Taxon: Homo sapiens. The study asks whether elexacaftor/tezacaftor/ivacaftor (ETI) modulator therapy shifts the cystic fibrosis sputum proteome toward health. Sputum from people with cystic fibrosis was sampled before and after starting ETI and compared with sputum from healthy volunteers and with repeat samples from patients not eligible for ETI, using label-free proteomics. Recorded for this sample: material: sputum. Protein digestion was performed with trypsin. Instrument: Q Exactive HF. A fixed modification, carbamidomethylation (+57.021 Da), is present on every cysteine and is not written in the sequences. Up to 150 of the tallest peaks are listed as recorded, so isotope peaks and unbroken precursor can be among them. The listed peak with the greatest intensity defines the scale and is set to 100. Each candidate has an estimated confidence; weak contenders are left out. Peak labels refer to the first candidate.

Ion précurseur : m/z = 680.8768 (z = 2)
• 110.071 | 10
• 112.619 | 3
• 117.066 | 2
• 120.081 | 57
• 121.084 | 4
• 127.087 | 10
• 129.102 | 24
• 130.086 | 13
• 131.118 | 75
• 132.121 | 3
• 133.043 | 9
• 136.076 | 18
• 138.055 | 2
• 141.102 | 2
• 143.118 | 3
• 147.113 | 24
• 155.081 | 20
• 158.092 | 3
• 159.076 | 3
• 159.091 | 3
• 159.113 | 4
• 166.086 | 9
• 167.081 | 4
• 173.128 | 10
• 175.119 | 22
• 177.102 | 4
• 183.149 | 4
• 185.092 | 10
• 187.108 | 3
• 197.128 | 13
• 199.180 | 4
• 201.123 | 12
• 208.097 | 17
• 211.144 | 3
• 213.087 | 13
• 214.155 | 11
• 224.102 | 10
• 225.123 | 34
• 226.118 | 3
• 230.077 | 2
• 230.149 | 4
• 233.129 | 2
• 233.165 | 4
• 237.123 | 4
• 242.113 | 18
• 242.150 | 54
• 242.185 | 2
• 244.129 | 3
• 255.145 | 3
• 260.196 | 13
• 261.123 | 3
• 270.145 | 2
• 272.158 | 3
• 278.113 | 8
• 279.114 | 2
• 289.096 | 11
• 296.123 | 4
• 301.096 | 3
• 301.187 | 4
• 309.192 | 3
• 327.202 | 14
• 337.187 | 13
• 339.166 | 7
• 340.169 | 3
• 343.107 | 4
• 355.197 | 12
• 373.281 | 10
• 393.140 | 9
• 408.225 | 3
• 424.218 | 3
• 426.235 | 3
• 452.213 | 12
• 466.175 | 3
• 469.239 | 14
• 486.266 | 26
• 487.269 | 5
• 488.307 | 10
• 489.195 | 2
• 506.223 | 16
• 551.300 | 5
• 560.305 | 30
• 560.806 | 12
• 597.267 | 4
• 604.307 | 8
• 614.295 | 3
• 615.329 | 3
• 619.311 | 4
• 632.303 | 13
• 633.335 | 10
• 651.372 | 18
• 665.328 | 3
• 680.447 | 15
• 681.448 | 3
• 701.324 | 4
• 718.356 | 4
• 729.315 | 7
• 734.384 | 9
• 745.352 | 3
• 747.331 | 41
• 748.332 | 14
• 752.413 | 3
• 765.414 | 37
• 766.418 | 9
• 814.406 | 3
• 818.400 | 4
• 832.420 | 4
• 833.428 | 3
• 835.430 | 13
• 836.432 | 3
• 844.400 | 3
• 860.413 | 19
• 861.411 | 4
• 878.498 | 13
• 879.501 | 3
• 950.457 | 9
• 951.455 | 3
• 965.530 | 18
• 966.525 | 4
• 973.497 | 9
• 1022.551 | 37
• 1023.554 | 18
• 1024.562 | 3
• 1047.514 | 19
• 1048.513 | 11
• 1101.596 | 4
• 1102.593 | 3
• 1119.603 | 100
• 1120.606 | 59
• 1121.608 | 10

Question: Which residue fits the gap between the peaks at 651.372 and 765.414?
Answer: Difference 114.042, in line with asparagine (N) (residue mass 114.043).

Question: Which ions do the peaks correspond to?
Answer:
m/z 147.11: y1
m/z 260.20: y2
m/z 373.28: y3
m/z 488.31: y4
m/z 651.37: y5
m/z 765.41: y6
m/z 878.50: y7
m/z 965.53: y8
m/z 1022.55: y9
m/z 1119.60: y10
m/z 560.31: y10^2+
m/z 242.15: b2
m/z 129.10: y1-H2O
m/z 130.09: y1-NH3
m/z 242.19: y2-H2O
m/z 1101.60: y10-H2O
m/z 551.30: y10-H2O^2+
m/z 615.33: y11-H2O^2+
m/z 225.12: b2-NH3
m/z 214.16: a2
m/z 224.10: internal-PGS-H2O
m/z 242.11: internal-PGS
m/z 355.20: internal-PGSI
m/z 393.14: internal-NYD
m/z 469.24: internal-PGSIN
m/z 506.22: internal-INYD
m/z 632.30: internal-PGSINY
m/z 136.08: Y immonium
m/z 560.81: y10^2+ iso1
m/z 766.42: y6 iso1
m/z 879.50: y7 iso1
m/z 966.53: y8 iso1
m/z 1023.55: y9 iso1
m/z 1024.56: y9 iso2
m/z 1102.59: y10-H2O iso1
m/z 1120.61: y10 iso1
m/z 1121.61: y10 iso2

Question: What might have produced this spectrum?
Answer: IQPGSINYDLLK (prob. 99%)

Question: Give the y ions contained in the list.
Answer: y1, y2, y3, y4, y5, y6, y7, y8, y9 and y10.

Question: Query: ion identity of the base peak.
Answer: The ion y10 accounts for m/z 1119.603: the last 10 residues (PGSINYDLLK), charge 1+.

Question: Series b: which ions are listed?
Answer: b2.